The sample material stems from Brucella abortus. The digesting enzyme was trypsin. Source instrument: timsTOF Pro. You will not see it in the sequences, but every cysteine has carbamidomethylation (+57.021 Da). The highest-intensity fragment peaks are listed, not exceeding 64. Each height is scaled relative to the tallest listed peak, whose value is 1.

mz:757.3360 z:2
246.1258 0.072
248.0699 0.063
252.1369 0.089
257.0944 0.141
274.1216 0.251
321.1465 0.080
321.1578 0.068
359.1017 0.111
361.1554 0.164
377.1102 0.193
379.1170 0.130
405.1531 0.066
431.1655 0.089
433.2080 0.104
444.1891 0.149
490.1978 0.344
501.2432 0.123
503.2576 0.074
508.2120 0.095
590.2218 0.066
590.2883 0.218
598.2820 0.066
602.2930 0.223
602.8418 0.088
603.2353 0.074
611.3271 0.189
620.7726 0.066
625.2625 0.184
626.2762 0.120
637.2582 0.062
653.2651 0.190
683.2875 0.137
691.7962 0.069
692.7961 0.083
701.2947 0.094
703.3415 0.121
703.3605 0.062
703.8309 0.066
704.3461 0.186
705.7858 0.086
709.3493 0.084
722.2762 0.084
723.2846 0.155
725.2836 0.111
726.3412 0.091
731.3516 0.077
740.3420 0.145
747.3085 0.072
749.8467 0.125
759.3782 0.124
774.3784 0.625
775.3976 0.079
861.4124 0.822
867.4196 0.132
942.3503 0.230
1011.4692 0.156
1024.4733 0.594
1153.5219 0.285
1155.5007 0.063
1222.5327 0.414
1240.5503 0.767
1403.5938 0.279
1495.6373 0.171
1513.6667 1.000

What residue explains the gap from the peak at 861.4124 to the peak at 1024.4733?
The interval measures 163.0609 and matches tyrosine (Y), residue mass 163.0633.

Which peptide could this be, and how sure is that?
* LCSEYSATTYYR 0.99

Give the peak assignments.
- 246.1258: a2+
- 248.0699: CS internal
- 274.1216: b2+
- 321.1578: y2-NH3+
- 359.1017: CSE-H2O internal
- 361.1554: b3+
- 377.1102: CSE internal
- 490.1978: b4+
- 501.2432: y3+
- 602.2930: y4+
- 620.7726: y10++
- 625.2625: a5+
- 653.2651: b5+
- 691.7962: y11-H2O++
- 703.3415: y5+
- 722.2762: b6-H2O+
- 774.3784: y6+
- 861.4124: y7+
- 1024.4733: y8+
- 1153.5219: y9+
- 1222.5327: y10-H2O+
- 1240.5503: y10+
- 1513.6667: parent+

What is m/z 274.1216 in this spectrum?
m/z 274.1216 is labelled b2+, which refers to the first 2 residues (LC), charge 1+.

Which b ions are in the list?
b2, b3, b4 and b5.